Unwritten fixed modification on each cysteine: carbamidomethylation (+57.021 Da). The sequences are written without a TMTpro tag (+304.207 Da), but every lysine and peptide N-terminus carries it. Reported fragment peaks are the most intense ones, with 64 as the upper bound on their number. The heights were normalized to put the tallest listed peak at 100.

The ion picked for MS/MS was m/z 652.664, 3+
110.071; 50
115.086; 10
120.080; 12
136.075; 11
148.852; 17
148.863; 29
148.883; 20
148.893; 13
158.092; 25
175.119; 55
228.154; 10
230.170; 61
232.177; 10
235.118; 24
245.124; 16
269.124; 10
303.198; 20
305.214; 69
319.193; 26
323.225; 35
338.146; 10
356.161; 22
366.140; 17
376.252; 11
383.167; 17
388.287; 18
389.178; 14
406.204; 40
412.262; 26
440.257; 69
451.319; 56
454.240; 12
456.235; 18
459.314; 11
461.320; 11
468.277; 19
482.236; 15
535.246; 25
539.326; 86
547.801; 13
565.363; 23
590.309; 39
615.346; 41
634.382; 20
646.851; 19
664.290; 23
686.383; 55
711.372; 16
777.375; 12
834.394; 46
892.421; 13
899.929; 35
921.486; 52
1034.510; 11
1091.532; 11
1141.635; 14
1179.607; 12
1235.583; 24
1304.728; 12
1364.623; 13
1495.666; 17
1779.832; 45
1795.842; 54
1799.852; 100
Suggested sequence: RMEGSGSLGLEESGSR - 0.99
Protein: Nuclear inhibitor of protein phosphatase 1 (Ppp1r8, Q8R3G1) | Species: Mus musculus | Neutral mass: 1954.970 Da
Peak identities: y1-NH3 158.092 | y1 175.119 | y2-NH3 245.124 | cleaved tag 305.214 | y4-NH3 389.178 | y4 406.204 | y5 535.246 | b9++ 590.309 | b10++ 646.851 | y6 664.290 | b11++ 711.372 | y7 777.375 | y8 834.394 | y10 1034.510 | y11 1091.532 | b9 1179.607 | y13 1235.583 | y14 1364.623 | y15 1495.666

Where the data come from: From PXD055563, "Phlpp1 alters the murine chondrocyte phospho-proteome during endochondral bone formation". The sample was taken from Mus musculus. Sample conditions: material: chondrocytes; extract: total protein (unenriched); fraction: 06. Digestion of the proteins employed trypsin. Spectra from Orbitrap Fusion Lumos.